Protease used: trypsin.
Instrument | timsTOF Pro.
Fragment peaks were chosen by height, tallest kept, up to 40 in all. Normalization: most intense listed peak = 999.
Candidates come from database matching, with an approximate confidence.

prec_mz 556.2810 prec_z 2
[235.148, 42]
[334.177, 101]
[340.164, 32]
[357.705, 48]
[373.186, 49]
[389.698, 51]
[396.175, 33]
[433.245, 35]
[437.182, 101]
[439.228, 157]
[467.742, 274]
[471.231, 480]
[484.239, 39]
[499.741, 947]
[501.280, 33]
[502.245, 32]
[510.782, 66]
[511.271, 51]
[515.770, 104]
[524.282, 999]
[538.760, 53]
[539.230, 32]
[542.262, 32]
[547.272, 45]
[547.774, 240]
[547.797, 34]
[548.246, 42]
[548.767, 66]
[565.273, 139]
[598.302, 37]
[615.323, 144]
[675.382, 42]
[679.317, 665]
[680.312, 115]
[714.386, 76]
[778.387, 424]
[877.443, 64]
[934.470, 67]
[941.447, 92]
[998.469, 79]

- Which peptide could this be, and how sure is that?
  IGYVNKM[Oxidation]DR (firm)

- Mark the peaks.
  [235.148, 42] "unknown"
[334.177, 101] "b(3)"
[340.164, 32] "y(5)^2"
[357.705, 48] "unknown"
[373.186, 49] "y(3)-CH4SO"
[389.698, 51] "y(6)^2"
[396.175, 33] "unknown"
[433.245, 35] "b(4)"
[437.182, 101] "y(3)"
[439.228, 157] "y(7)-CH4SO^2"
[467.742, 274] "y(8)-CH4SO^2"
[471.231, 480] "y(7)^2"
[484.239, 39] "unknown"
[499.741, 947] "y(8)^2"
[501.280, 33] "y(4)-CH4SO"
[502.245, 32] "unknown"
[510.782, 66] "unknown"
[511.271, 51] "unknown"
[515.770, 104] "unknown"
[524.282, 999] "p-CH4SO^2"
[538.760, 53] "unknown"
[539.230, 32] "unknown"
[542.262, 32] "unknown"
[547.272, 45] "p-H2O^2"
[547.774, 240] "p-NH3^2"
[547.797, 34] "unknown"
[548.246, 42] "y(4)-NH3"
[548.767, 66] "unknown"
[565.273, 139] "y(4)"
[598.302, 37] "unknown"
[615.323, 144] "y(5)-CH4SO"
[675.382, 42] "b(6)"
[679.317, 665] "y(5)"
[680.312, 115] "unknown"
[714.386, 76] "y(6)-CH4SO"
[778.387, 424] "y(6)"
[877.443, 64] "unknown"
[934.470, 67] "y(8)-CH4SO"
[941.447, 92] "y(7)"
[998.469, 79] "y(8)"

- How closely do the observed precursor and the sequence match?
  m/z calculated: 556.2819. Resulting error: -1.6 ppm.